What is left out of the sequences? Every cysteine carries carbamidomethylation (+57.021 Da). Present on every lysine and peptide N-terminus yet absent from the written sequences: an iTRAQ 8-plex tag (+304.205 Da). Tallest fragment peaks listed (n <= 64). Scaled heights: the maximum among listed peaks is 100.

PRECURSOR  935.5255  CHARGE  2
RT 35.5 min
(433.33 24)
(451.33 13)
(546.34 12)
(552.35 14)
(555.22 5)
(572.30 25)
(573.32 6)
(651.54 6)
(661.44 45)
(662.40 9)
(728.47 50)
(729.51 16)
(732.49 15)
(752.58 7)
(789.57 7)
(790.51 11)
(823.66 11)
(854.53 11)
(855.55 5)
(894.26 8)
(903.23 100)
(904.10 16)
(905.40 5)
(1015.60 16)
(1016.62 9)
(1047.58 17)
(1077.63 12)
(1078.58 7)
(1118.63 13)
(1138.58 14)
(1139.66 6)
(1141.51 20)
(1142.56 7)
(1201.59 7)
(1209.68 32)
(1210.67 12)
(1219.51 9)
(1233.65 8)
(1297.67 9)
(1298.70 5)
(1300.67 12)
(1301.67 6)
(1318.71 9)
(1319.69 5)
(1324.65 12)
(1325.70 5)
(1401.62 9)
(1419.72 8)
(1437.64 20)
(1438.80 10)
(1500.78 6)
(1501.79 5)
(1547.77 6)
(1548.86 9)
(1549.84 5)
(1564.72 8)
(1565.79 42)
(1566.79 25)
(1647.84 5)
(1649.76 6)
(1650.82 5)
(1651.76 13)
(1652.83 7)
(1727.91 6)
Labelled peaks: 433.33 -> b1, 451.33 -> y1, 546.34 -> b2, 552.35 -> y2, 651.54 -> y3, 661.44 -> b3, 662.40 -> b3 13C, 732.49 -> b4, 752.58 -> y4, 789.57 -> b5, 823.66 -> y5, 1047.58 -> b7, 1118.63 -> b8, 1138.58 -> y8, 1139.66 -> y8 13C, 1201.59 -> b9-H2O, 1209.68 -> y9, 1210.67 -> y9 13C, 1219.51 -> b9, 1300.67 -> b10-H2O, 1318.71 -> b10, 1319.69 -> b10 13C, 1324.65 -> y10, 1325.70 -> y10 13C, 1419.72 -> b11, 1437.64 -> y11, 1438.80 -> y11 13C
Proposed peptide: QLDAGEEATVTK 99%
Mods: only the fixed ones
Calculated monoisotopic mass: 1869.0305 Da
Precursor error: +3.2 ppm
Bonds covered: 10 of 11

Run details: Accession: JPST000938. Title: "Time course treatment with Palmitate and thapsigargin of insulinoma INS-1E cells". Organism: Rattus rattus. The sample: material: INS-1E insulinoma cells; strain: INS-1E. The protease used was trypsin. Fragmentation was carried out by CID, with LTQ Orbitrap Velos as the instrument. Expect fragment mass errors of up to 0.5 m/z.